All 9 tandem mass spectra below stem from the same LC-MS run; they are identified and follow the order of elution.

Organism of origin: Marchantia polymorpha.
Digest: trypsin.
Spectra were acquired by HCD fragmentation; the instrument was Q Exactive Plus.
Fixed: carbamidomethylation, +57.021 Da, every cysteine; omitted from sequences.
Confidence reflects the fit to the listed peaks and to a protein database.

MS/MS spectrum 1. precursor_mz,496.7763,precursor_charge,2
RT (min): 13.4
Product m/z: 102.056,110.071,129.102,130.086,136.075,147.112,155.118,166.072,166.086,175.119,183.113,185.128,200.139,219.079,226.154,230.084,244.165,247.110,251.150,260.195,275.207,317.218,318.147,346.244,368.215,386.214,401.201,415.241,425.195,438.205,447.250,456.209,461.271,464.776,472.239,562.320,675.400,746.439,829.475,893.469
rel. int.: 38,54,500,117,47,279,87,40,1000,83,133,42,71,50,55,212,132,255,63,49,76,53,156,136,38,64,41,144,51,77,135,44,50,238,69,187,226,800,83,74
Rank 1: VM(ox)ALTDAKK
Estimated confidence: 99%
Alternatives: none close
PTMs: oxidation on M2 | Backbone bonds with an ion: 8 of 8 | Residues whose order the peaks leave open: none
What each peak is:
y(7)	746.439
y(1)-H2O	129.102
y(1)	147.112
b(2)	247.110
p-CH4SO++	464.776
y(6)	675.400
y(5)	562.320
b(3)	318.147
y(3)	346.244
b(2)-CH4SO	183.113
y(1)-NH3	130.086
y(8)-CH4SO	829.475
y(2)	275.207
y(8)	893.469
int. AK	200.139
y(4)	461.271
int. M(ox)A	219.079
int. AL	185.128
int. ALTD	401.201

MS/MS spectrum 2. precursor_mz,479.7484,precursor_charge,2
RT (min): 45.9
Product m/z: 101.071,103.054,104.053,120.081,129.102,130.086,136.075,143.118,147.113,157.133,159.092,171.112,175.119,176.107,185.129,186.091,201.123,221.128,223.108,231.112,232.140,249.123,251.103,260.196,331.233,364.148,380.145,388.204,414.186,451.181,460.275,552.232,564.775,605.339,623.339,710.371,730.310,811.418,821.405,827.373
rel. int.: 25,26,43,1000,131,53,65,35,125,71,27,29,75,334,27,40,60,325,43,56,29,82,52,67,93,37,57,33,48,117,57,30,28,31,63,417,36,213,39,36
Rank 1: FTSYEALK
Estimated confidence: 99%
Alternatives: none close
PTMs: none | Backbone bonds with an ion: 7 of 7 | Organism: Marchantia polymorpha | Residues whose order the peaks leave open: none
What each peak is:
Imm-F	120.081
y(6)	710.371
a(2)	221.128
y(7)	811.418
y(1)-H2O	129.102
y(1)	147.113
int. SYEA	451.181
y(3)	331.233
b(2)	249.123
int. AL-CO	157.133
y(2)	260.196
Imm-Y	136.075
y(5)	623.339
y(4)	460.275
int. SYE	380.145
b(2)-H2O	231.112
y(1)-NH3	130.086
int. SY	251.103
int. SY-CO	223.108
int. YEA	364.148
int. AL	185.129

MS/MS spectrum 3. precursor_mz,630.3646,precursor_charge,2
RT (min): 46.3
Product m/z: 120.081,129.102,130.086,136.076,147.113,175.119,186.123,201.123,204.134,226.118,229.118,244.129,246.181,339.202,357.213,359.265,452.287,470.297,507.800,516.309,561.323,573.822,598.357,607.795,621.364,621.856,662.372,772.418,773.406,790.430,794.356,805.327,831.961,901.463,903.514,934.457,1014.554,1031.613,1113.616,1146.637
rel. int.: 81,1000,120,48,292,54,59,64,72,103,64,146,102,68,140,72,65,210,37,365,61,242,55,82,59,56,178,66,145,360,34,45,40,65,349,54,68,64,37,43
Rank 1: IDKIQTSDLVK
Estimated confidence: 99%
Alternatives: none close
PTMs: none | Backbone bonds with an ion: 9 of 10 | Organism: Marchantia polymorpha | Residues whose order the peaks leave open: S7-D8
What each peak is:
y(1)-H2O	129.102
y(9)++	516.309
y(7)	790.430
y(8)	903.514
y(1)	147.113
y(10)++	573.822
b(4)	470.297
y(6)	662.372
int. DK	244.129
y(7)-NH3	773.406
b(3)	357.213
y(1)-NH3	130.086
y(2)	246.181
y(3)	359.265
b(3)-H2O	339.202
b(9)	1014.554
y(7)-H2O	772.418
b(4)-H2O	452.287
b(8)	901.463
b(2)	229.118
y(9)	1031.613
a(2)	201.123
y(5)	561.323
p-H2O++	621.364
p-NH3++	621.856
b(5)	598.357
y(10)	1146.637
y(9)-NH3++	507.800
b(10)	1113.616

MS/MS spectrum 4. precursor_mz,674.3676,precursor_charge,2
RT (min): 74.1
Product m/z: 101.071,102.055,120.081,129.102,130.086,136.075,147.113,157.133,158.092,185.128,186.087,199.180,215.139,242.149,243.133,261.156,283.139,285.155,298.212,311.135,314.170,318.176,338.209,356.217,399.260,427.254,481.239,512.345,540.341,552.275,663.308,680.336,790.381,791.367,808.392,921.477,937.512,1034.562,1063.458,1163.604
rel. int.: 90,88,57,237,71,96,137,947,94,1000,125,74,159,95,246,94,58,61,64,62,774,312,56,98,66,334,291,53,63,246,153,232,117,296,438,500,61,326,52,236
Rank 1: ALELLQQAYGNK
Estimated confidence: 99%
Alternatives: none close
PTMs: none | Backbone bonds with an ion: 10 of 11 | Residues whose order the peaks leave open: A1-L2
What each peak is:
b(2)	185.128
a(2)	157.133
b(3)	314.170
y(8)	921.477
y(7)	808.392
b(4)	427.254
y(9)	1034.562
y(3)	318.176
y(7)-NH3	791.367
y(4)	481.239
y(5)	552.275
int. LE	243.133
y(1)-H2O	129.102
y(10)	1163.604
y(6)	680.336
int. LE-CO	215.139
y(6)-NH3	663.308
y(1)	147.113
int. LEL	356.217
Imm-Y	136.075
int. LQ	242.149
y(2)	261.156
Imm-Q	101.071
Imm-E	102.055
y(1)-NH3	130.086
a(4)	399.260
b(5)	540.341
int. LEL-H2O	338.209
a(5)	512.345

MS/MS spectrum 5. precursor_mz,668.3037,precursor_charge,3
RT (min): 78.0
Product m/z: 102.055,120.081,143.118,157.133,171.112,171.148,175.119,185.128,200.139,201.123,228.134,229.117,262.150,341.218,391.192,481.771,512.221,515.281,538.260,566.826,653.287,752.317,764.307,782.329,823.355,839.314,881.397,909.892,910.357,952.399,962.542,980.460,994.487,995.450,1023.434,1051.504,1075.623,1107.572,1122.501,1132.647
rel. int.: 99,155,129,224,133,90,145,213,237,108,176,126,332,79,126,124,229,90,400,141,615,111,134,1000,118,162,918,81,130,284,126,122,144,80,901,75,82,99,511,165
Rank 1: LAEGDHEAEAVVEDFESR
Estimated confidence: 99%
Alternatives: none close
PTMs: none | Backbone bonds with an ion: 12 of 17 | Residues whose order the peaks leave open: L1-A2, E3-E7
What each peak is:
y(6)	782.329
y(7)	881.397
b(10)	1023.434
y(5)	653.287
b(11)	1122.501
y(4)	538.260
y(2)	262.150
b(9)	952.399
b(10)++	512.221
a(2)	157.133
b(2)	185.128
Imm-F	120.081
y(1)	175.119
int. AV	171.112
int. AV-CO	143.118
int. VE	229.117
y(3)	391.192
y(8)	980.460
b(8)	823.355
b(7)	752.317
int. VE-CO	201.123
Imm-E	102.055
y(16)++	909.892
y(9)	1051.504

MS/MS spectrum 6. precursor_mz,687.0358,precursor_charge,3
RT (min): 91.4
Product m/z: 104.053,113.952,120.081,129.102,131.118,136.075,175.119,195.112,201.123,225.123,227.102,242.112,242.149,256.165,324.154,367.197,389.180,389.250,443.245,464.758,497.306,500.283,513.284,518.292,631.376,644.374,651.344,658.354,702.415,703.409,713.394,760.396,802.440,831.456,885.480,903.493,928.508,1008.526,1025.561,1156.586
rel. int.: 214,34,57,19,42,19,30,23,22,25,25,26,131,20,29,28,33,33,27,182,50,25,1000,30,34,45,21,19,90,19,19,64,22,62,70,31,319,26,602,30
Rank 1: LQVGVFSATMPPEALEITR
Estimated confidence: 99%
Alternatives: none close
PTMs: none | Backbone bonds with an ion: 13 of 18 | Organism: Marchantia polymorpha | Residues whose order the peaks leave open: L1-Q2, V3-V5, S7-A8, I17-T18
What each peak is:
y(9)++	513.284
y(9)	1025.561
y(8)	928.508
Imm-M	104.053
y(8)++	464.758
b(2)	242.149
y(6)	702.415
b(9)-H2O	885.480
y(7)	831.456
Imm-F	120.081
b(5)	497.306
b(6)	644.374
y(5)	631.376
y(3)	389.250
b(9)	903.493
y(1)	175.119
y(4)	518.292
int. PPE	324.154
y(9)-NH3	1008.526
int. PE	227.102
b(2)-NH3	225.123
y(4)-H2O	500.283
int. PP	195.112
b(8)	802.440
int. VGV	256.165
b(7)-H2O	713.394

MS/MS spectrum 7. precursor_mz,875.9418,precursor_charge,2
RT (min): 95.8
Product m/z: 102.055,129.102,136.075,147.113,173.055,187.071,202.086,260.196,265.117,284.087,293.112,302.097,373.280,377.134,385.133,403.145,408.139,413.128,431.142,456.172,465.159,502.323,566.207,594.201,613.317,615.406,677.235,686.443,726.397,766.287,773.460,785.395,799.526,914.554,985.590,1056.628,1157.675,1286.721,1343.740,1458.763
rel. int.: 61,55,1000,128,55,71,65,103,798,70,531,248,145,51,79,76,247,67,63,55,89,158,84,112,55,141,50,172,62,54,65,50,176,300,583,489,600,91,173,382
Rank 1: YEDGETAADLALELLK
Estimated confidence: 99%
Alternatives: none close
PTMs: none | Backbone bonds with an ion: 14 of 15 | Organism: Marchantia polymorpha | Residues whose order the peaks leave open: Y1-E2
What each peak is:
Imm-Y	136.075
a(2)	265.117
y(11)	1157.675
y(9)	985.590
b(2)	293.112
y(10)	1056.628
y(14)	1458.763
y(8)	914.554
int. EDG	302.097
b(3)	408.139
y(7)	799.526
y(13)	1343.740
y(6)	686.443
y(4)	502.323
y(3)	373.280
y(5)	615.406
y(1)	147.113
b(5)	594.201
y(2)	260.196
y(12)	1286.721
b(4)	465.159
a(5)	566.207
int. DGET	403.145
int. GE	187.071
int. EDG-H2O	284.087
int. EDGE	431.142
Imm-E	102.055
int. DG	173.055
y(1)-H2O	129.102
b(7)	766.287
y(15)-H2O++	785.395
b(6)-H2O	677.235

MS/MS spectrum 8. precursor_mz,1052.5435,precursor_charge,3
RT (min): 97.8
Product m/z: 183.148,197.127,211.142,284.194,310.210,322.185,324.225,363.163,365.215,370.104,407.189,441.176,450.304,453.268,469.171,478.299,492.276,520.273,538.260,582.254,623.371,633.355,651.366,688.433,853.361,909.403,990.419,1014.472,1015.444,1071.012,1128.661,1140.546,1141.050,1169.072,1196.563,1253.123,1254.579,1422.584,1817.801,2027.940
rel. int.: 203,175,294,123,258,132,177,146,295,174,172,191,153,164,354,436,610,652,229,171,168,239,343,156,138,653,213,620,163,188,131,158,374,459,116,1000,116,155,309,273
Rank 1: EPTPLLPAPVLPLPQGISDMVHAEDSEFR
Estimated confidence: 90%
Alternatives: none close
PTMs: none | Backbone bonds with an ion: 10 of 28 | Residues whose order the peaks leave open: E1-L6, P7-A8, P9-V10, P12-L13, P14-I17, S18-V21, A23-D25, S26-E27, F28-R29
What each peak is:
y(23)++	1253.123
y(16)++	909.403
b(5)-H2O	520.273
y(18)++	1014.472
y(21)++	1169.072
int. PAPVL	478.299
b(6)	651.366
y(16)	1817.801
int. PAPV	365.215
int. PL	211.142
y(18)	2027.940
int. PVL	310.210
b(6)-H2O	633.355
y(4)	538.260
y(8)	990.419
int. PL-CO	183.148
y(19)++	1071.012
int. PLL	324.225
int. PV	197.127
b(4)-H2O	407.189
a(6)	623.371
y(12)	1422.584
y(7)	853.361
y(2)	322.185
b(11)	1128.661

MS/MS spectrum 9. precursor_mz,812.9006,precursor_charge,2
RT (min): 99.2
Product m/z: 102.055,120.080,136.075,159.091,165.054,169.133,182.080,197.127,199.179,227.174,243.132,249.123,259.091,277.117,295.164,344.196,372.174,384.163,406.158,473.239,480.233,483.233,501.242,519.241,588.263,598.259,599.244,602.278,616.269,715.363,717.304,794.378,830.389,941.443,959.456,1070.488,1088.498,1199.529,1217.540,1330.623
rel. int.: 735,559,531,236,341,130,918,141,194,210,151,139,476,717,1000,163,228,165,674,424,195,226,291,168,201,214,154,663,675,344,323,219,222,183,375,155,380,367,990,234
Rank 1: WGGTVDPVFEELLY
Estimated confidence: 95%
Alternatives: none close
PTMs: none | Backbone bonds with an ion: 7 of 13 | Residues whose order the peaks leave open: W1-V5, P7-F9
What each peak is:
y(2)	295.164
b(11)	1217.540
y(1)	182.080
Imm-E	102.055
int. FE	277.117
b(6)	616.269
int. FEE	406.158
int. PVFEE	602.278
Imm-F	120.080
Imm-Y	136.075
int. EE	259.091
int. PVFE	473.239
b(10)	1088.498
b(9)	959.456
b(11)-H2O	1199.529
int. PVFEEL	715.363
b(5)	501.242
Imm-W	159.091
b(12)	1330.623
int. EEL	372.174
b(5)-H2O	483.233
b(8)-H2O	794.378
b(6)-H2O	598.259
int. LL	227.174
int. LL-CO	199.179
b(9)-H2O	941.443
int. FEEL	519.241
b(4)-H2O	384.163
int. PVF	344.196
b(10)-H2O	1070.488
int. EL	243.132
int. PV	197.127
int. FE-CO	249.123
int. PV-CO	169.133